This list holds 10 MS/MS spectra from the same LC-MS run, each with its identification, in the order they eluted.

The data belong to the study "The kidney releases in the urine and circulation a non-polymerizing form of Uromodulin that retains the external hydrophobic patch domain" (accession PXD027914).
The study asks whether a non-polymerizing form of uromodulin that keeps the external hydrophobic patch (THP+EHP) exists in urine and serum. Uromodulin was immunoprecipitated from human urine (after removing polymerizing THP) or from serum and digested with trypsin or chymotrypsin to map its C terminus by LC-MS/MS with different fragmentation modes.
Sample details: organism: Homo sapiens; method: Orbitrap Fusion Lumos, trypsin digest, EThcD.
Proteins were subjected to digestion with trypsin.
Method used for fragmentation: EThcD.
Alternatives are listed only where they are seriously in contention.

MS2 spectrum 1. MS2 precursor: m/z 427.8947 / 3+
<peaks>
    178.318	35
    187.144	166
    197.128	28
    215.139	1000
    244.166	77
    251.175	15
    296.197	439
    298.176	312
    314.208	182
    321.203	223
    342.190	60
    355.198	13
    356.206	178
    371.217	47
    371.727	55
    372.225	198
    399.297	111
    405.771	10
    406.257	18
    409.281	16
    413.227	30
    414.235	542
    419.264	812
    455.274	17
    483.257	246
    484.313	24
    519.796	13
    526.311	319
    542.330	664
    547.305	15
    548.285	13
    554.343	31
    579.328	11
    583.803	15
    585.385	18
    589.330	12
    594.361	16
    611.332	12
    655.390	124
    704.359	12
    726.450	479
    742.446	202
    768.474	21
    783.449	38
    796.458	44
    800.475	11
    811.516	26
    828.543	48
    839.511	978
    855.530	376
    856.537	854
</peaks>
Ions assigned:
298.176 y5(2+)
519.796 y9(2+)
579.328 z5
547.305 z10(2+)
704.359 c7
Proposed sequence: DGATVDKTFTVK
Confidence: 0.90
Modified residues: none; Formula: C56H92N14O20; Calculated monoisotopic mass: 1280.6612 Da; Precursor error: +0.8 ppm; Intensity explained: 4%

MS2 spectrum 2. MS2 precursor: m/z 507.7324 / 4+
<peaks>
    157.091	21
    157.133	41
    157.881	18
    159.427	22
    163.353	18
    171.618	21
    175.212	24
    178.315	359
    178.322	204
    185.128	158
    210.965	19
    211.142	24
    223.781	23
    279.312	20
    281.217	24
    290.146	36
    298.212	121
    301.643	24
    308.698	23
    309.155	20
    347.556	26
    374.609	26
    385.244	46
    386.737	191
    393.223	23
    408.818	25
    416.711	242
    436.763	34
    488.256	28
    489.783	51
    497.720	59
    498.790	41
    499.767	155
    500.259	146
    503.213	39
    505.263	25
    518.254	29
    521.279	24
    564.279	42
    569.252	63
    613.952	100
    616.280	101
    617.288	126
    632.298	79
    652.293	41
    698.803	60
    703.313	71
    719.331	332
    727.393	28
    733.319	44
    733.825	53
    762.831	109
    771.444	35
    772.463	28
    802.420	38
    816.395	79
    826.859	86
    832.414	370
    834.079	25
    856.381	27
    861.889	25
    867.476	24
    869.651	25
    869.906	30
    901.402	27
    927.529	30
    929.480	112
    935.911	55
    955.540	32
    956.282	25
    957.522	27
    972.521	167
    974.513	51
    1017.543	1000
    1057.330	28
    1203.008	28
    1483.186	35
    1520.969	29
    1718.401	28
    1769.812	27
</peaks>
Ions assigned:
393.223 y3
521.279 y4
869.906 y14(2+)
613.952 y15(3+)
505.263 z4
733.319 z12(2+)
861.889 z14(2+)
652.293 z16(3+)
503.213 b13(3+)
564.279 c5
856.381 c7
569.252 c10(2+)
698.803 c12(2+)
762.831 c13(2+)
826.859 c14(2+)
935.911 c16(2+)
733.825 z12(2+) 13C
Proposed sequence: GMTKEEYGSHC[+57.0215]VQQFAR
Confidence: 0.90
Modified residues: carbamidomethylation on C11; Formula: C85H130N26O28S2; Calculated monoisotopic mass: 2026.8989 Da; Precursor error: +0.8 ppm; Intensity explained: 14%

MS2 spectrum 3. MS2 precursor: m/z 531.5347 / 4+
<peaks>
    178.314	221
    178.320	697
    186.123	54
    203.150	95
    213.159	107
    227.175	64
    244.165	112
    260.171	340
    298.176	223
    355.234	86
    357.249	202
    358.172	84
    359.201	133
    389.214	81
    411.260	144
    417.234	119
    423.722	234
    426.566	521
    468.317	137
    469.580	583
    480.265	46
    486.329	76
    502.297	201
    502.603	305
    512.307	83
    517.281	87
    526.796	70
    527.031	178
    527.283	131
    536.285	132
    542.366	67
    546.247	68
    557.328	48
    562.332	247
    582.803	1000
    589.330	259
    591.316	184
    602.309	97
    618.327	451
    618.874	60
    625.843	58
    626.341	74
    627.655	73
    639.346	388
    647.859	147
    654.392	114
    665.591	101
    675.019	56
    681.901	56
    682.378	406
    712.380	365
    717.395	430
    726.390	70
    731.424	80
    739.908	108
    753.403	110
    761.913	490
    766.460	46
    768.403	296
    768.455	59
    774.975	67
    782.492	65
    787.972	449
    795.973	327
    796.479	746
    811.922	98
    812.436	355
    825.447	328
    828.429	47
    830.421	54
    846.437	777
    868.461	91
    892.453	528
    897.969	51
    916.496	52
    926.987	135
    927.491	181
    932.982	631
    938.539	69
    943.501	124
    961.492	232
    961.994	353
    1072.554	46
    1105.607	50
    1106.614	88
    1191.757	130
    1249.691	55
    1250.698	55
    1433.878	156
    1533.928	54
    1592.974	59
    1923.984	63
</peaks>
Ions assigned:
244.165 y2
357.249 y3
517.281 y4
618.327 y5
717.395 y6
359.201 y6(2+)
846.437 y7
423.722 y7(2+)
480.265 y8(2+)
602.309 z5
830.421 z7
943.501 z8
1072.554 z9
768.403 z13(2+)
811.922 z14(2+)
868.461 z15(2+)
932.982 z16(2+)
961.492 z17(2+)
186.123 b2
582.803 b11(2+)
639.346 b12(2+)
426.566 b12(3+)
469.580 b13(3+)
753.403 b14(2+)
502.603 b14(3+)
536.285 b15(3+)
203.150 c2
260.171 c3
389.214 c4
502.297 c5
589.330 c6
726.390 c7
938.539 c9
526.796 c10(2+)
591.316 c11(2+)
647.859 c12(2+)
712.380 c13(2+)
761.913 c14(2+)
812.436 c15(2+)
892.453 c16(2+)
828.429 y7-H2O
527.031 p-H2O(4+)
213.159 VL internal
527.283 p-H2O(4+) 13C
961.994 z17(2+) 13C
Proposed sequence: KGGEISHVLNEIEVTC[+57.0215]LPK
Confidence: 0.99
Modified residues: carbamidomethylation on C16; Formula: C92H155N25O30S; Calculated monoisotopic mass: 2122.1092 Da; Precursor error: +0.2 ppm; Intensity explained: 63%

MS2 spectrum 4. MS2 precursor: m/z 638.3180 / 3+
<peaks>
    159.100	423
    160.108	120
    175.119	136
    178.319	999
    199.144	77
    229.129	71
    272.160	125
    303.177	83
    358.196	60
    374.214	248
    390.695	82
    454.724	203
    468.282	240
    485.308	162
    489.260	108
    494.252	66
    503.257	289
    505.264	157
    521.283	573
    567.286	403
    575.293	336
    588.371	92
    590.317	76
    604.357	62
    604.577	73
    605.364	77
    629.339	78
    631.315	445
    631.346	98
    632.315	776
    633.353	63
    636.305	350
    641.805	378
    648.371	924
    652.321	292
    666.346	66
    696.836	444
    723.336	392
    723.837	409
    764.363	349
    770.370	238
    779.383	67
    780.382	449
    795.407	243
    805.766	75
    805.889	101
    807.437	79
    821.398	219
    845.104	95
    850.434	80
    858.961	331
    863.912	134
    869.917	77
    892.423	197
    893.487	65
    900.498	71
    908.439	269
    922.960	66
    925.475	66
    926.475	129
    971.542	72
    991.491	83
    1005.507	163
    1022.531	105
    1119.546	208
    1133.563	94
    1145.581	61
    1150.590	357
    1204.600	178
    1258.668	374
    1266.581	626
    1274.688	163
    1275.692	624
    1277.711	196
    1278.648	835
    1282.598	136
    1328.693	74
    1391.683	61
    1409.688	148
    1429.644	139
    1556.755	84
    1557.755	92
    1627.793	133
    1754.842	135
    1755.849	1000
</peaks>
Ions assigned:
175.119 y1
303.177 y2
374.214 y3
521.283 y4
652.321 y5
780.382 y6
390.695 y6(2+)
908.439 y7
454.724 y7(2+)
1282.598 y10
641.805 y10(2+)
723.336 y11(2+)
821.398 y13(2+)
159.100 z1
358.196 z3
505.264 z4
636.305 z5
764.363 z6
892.423 z7
991.491 z8
1119.546 z9
1266.581 z10
1429.644 z11
863.912 z14(2+)
272.160 b3
468.282 b5
631.346 b6
1005.507 b9
1133.563 b10
485.308 c5
648.371 c6
795.407 c7
1022.531 c9
1150.590 c10
1278.648 c11
1409.688 c12
1556.755 c13
1627.793 c14
1755.849 c15
1754.842 c15-H
632.315 p-H2O(3+)
723.837 y11(2+) 13C
1557.755 c13 13C
Proposed sequence: LGTPVYM[+15.9949]QVQQMFAQR
Confidence: 0.99
Modified residues: oxidation on M7; Formula: C84H133N23O24S2; Calculated monoisotopic mass: 1911.9335 Da; Precursor error: -0.7 ppm; Intensity explained: 63%

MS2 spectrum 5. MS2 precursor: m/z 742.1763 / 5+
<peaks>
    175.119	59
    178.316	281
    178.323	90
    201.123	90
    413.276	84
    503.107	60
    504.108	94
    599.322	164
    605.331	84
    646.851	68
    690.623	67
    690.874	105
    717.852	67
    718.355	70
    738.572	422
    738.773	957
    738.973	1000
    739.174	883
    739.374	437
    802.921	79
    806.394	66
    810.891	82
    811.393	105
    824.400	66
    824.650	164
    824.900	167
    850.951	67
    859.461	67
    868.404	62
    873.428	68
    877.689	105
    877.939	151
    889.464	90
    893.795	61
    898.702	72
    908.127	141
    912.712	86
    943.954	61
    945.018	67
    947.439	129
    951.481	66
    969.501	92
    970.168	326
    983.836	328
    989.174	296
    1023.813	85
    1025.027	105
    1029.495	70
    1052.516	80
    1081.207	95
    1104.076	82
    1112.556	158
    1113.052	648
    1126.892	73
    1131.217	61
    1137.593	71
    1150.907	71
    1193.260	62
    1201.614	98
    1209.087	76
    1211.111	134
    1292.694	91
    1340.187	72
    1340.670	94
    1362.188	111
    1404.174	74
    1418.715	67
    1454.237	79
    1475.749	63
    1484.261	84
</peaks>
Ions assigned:
717.852 y12(2+)
810.891 y13(2+)
868.404 y14(2+)
947.439 y16(2+)
811.393 y22(3+)
1052.516 z18(2+)
1131.217 z31(3+)
201.123 b2
413.276 b4
850.951 b17(2+)
1292.694 c12
646.851 c12(2+)
802.921 c16(2+)
859.461 c17(2+)
1211.111 c23(2+)
1404.174 c26(2+)
1081.207 c30(3+)
1126.892 c31(3+)
1193.260 c33(3+)
738.572 p-H2O(5+)
738.773 p-NH3(5+)
718.355 y12(2+) 13C
738.973 p-NH3(5+) 13C
739.174 p-NH3(5+) 13C2
739.374 p-NH3(5+) 13C3
Proposed sequence: TVVIPIGSNEQHGPTGLLGTDWMC[+57.0215]PEIIAHHAQK
Confidence: 0.90
Modified residues: carbamidomethylation on C24; Formula: C163H256N46O49S2; Calculated monoisotopic mass: 3705.8396 Da; Precursor error: +1.5 ppm; Intensity explained: 49%

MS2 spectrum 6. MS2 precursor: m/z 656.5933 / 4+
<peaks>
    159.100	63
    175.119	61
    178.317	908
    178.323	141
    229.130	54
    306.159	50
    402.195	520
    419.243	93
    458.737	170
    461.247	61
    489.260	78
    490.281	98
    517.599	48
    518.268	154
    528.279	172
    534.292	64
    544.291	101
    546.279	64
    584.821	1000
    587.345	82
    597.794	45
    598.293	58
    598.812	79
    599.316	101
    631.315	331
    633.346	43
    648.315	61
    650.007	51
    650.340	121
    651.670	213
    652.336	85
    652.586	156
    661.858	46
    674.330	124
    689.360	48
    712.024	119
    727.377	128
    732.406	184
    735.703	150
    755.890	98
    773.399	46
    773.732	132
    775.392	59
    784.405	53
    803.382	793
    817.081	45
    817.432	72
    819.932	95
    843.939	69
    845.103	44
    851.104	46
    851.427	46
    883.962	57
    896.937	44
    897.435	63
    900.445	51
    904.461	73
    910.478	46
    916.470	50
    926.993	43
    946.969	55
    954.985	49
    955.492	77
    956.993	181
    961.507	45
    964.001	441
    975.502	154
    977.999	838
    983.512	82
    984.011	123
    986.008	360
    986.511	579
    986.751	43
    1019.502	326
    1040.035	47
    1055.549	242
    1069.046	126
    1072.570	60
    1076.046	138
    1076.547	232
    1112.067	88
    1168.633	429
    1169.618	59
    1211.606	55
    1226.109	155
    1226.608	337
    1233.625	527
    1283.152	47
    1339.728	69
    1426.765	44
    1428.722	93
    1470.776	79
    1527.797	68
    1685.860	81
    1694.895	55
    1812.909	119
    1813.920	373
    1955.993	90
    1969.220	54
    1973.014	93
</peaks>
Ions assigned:
175.119 y1
306.159 y2
419.243 y3
490.281 y4
732.406 y6
843.939 y14(2+)
1076.547 y19(2+)
159.100 z1
587.345 z5
650.340 z11(2+)
1428.722 z12
904.461 z15(2+)
1040.035 z18(2+)
1112.067 z20(2+)
1226.109 z22(2+)
775.392 b14(2+)
896.937 b16(2+)
598.293 b16(3+)
631.315 b17(3+)
674.330 b18(3+)
712.024 b19(3+)
735.703 b20(3+)
773.399 b21(3+)
817.081 b22(3+)
489.260 c4
546.279 c5
817.432 c8
534.292 c10(2+)
598.812 c11(2+)
954.985 c17(2+)
1019.502 c18(2+)
1076.046 c19(2+)
1233.625 c22(2+)
652.336 p-NH3(4+)
599.316 c11(2+) 13C
652.586 p-NH3(4+) 13C
897.435 b16(2+) 13C
955.492 c17(2+) 13C
1226.608 z22(2+) 13C
Proposed sequence: RMPSGGTIHIEEIQDQVELALMR
Confidence: 0.90
Modified residues: none; Formula: C111H187N33O36S2; Calculated monoisotopic mass: 2622.3258 Da; Precursor error: +7.0 ppm; Intensity explained: 31%

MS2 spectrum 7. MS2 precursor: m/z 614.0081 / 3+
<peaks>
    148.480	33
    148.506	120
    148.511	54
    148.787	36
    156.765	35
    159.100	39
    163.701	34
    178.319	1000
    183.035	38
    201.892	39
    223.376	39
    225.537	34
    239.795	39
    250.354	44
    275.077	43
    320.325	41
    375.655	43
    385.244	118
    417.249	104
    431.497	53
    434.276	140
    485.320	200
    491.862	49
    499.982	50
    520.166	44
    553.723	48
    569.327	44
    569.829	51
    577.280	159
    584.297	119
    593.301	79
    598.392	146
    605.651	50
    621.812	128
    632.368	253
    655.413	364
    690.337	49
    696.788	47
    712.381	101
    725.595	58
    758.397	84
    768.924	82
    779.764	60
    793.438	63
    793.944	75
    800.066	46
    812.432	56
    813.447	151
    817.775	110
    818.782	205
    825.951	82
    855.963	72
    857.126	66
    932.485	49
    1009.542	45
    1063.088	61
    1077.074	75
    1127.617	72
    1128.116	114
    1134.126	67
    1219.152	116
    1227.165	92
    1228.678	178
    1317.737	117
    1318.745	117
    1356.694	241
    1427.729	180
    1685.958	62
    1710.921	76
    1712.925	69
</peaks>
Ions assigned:
598.392 y6
655.413 y7
632.368 y13(2+)
712.381 y14(2+)
768.924 y15(2+)
485.320 z5
417.249 b4
577.280 b5
434.276 c4
1356.694 c13
1427.729 c14
1710.921 c17
593.301 c5-H
Proposed sequence: GFVIC[+57.0215]PPDVSLGPAIVAK
Confidence: 0.90
Modified residues: carbamidomethylation on C5; Formula: C85H138N20O23S; Calculated monoisotopic mass: 1838.9964 Da; Precursor error: +3.3 ppm; Intensity explained: 30%

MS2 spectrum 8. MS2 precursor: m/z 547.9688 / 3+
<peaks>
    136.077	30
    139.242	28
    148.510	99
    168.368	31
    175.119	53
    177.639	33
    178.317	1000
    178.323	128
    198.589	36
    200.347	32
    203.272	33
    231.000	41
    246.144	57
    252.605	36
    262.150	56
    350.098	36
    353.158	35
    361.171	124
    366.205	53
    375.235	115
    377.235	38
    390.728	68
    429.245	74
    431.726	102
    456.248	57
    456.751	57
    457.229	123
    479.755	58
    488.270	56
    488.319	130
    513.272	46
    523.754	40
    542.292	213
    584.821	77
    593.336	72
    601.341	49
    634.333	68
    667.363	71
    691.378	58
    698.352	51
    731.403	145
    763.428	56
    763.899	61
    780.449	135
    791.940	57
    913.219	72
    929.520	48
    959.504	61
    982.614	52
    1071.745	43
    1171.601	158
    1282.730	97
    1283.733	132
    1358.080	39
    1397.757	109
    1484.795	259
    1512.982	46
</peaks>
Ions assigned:
175.119 y1
262.150 y2
375.235 y3
488.319 y4
731.403 y6
366.205 y6(2+)
431.726 y7(2+)
488.270 y8(2+)
593.336 y10(2+)
601.341 z5
959.504 z8
1282.730 z11
763.899 z13(2+)
457.229 b4
667.363 b6
780.449 b7
246.144 c2
361.171 c3
1171.601 c10
1397.757 c12
1484.795 c13
479.755 y8-NH3(2+)
584.821 y10-NH3(2+)
1283.733 z11+H
542.292 p-NH3(3+)
698.352 PLLMNE internal
Proposed sequence: VEDIPLLMNELISR
Confidence: 0.99
Modified residues: none; Formula: C72H124N18O23S; Calculated monoisotopic mass: 1640.8807 Da; Precursor error: +2.3 ppm; Intensity explained: 51%

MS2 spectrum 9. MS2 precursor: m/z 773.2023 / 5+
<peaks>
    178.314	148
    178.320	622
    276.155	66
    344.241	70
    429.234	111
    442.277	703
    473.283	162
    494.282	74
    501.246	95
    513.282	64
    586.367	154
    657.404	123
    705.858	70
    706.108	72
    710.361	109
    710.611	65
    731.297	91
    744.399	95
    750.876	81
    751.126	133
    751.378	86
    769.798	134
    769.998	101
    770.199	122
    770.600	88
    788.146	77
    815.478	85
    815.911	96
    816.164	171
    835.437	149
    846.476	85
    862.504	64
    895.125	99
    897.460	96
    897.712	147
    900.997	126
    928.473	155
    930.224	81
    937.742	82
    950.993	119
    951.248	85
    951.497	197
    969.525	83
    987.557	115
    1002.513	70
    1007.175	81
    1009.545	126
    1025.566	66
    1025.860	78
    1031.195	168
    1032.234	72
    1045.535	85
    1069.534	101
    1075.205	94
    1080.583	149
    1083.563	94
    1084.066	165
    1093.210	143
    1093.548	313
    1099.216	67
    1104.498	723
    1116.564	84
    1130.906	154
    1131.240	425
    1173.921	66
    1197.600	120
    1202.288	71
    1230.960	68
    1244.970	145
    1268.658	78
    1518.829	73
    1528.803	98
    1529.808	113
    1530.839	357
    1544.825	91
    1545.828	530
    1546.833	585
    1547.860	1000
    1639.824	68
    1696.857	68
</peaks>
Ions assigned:
276.155 y2
862.504 y7
1025.566 y8
513.282 y8(2+)
835.437 y14(2+)
1009.545 z8
1080.583 z9
1031.195 z28(3+)
1069.534 z29(3+)
1130.906 z31(3+)
1173.921 z32(3+)
1197.600 z33(3+)
1268.658 b24(2+)
344.241 c3
473.283 c4
586.367 c5
657.404 c6
987.557 c9
494.282 c9(2+)
928.473 c26(3+)
1131.240 c31(3+)
1244.970 c34(3+)
769.798 p-NH3(5+)
769.998 p-NH3(5+) 13C
770.199 p-NH3(5+) 13C2
Proposed sequence: RVAELADSKDVDGIVITHGTDTLEETAYFLNLVEK
Confidence: 0.90
Modified residues: none; Formula: C170H273N43O59; Calculated monoisotopic mass: 3860.9684 Da; Precursor error: +1.7 ppm; Intensity explained: 25%

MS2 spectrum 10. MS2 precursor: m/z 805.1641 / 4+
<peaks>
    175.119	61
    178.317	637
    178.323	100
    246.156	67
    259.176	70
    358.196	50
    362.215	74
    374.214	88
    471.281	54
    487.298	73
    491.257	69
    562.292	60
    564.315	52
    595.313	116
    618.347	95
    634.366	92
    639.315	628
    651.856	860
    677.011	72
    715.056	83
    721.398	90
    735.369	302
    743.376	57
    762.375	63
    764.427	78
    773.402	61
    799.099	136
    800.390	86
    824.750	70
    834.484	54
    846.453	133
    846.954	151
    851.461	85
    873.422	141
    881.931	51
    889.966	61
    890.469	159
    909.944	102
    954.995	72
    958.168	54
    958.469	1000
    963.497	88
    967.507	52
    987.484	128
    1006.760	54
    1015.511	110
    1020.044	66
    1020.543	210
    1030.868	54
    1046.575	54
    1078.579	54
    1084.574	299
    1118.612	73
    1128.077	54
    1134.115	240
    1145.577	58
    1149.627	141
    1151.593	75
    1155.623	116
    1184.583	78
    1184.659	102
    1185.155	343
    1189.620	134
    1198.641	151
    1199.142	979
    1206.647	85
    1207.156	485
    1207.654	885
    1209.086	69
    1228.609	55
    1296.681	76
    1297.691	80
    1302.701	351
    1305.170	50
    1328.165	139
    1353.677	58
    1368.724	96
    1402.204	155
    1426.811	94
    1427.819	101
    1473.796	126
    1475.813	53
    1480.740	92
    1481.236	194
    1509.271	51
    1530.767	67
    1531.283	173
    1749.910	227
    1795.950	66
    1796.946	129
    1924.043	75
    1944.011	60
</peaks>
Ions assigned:
175.119 y1
846.453 y7
743.376 y12(2+)
909.944 y15(2+)
958.469 y16(2+)
639.315 y16(3+)
677.011 y17(3+)
735.369 z12(2+)
873.422 z14(2+)
1184.583 z20(2+)
1328.165 z23(2+)
1480.740 z26(2+)
987.484 z26(3+)
1189.620 b12
1302.701 b13
259.176 c3
564.315 c6
764.427 c8
851.461 c9
1078.579 c11
1206.647 c12
1473.796 c15
1749.910 c17
1530.767 c28(2+)
1481.236 z26(2+) 13C
Proposed sequence: AGLTGFTVSNLQIPGFEQPWEVPYGKPER
Confidence: 0.90
Modified residues: none; Formula: C149H221N37O43; Calculated monoisotopic mass: 3216.6244 Da; Precursor error: +0.9 ppm; Intensity explained: 31%
Likely also present: SRTEAEPQALPVAEVLSFLQAR, 3+, precursor 804.77. Ions: y2 246.156, y3 374.214, y4 487.298, y5 634.366, y6 721.398, y7 834.484